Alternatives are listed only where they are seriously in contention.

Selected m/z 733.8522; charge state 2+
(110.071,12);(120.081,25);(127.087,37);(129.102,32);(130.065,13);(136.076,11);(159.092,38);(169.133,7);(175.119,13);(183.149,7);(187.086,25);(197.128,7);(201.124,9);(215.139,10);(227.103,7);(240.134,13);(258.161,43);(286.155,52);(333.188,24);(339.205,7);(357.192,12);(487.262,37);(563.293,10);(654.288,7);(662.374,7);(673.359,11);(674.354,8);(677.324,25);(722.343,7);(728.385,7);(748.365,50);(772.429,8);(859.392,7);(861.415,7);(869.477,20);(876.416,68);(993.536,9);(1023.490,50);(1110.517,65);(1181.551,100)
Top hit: VWASFQATNEGTR (prob. 0.99)
Chemical formula: C64H95N19O21; Matched intensity: 63%; From protein: Carbonic anhydrase 5A, mitochondrial (CA5A, P35218); Position in protein: 292-304; Measured neutral mass: 1465.690 Da; Order taken from the database: V1-W2, T8-E10, G11-T12
Fragment matches:
(110.071,12) = ?;(120.081,25) = imm F;(127.087,37) = ?;(129.102,32) = ?;(130.065,13) = ?;(136.076,11) = ?;(159.092,38) = imm W;(169.133,7) = ?;(175.119,13) = y1;(183.149,7) = ?;(187.086,25) = ?;(197.128,7) = ?;(201.124,9) = ?;(215.139,10) = ?;(227.103,7) = ?;(240.134,13) = ?;(258.161,43) = a2;(286.155,52) = b2;(333.188,24) = y3;(339.205,7) = ?;(357.192,12) = b3;(487.262,37) = ?;(563.293,10) = ?;(654.288,7) = ?;(662.374,7) = ?;(673.359,11) = ?;(674.354,8) = ?;(677.324,25) = y6;(722.343,7) = ?;(728.385,7) = ?;(748.365,50) = y7;(772.429,8) = ?;(859.392,7) = y8-NH3;(861.415,7) = ?;(869.477,20) = ?;(876.416,68) = y8;(993.536,9) = ?;(1023.490,50) = y9;(1110.517,65) = y10;(1181.551,100) = y11

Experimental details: Source organism: Homo sapiens. Digestion: trypsin. The method of fragmentation was HCD.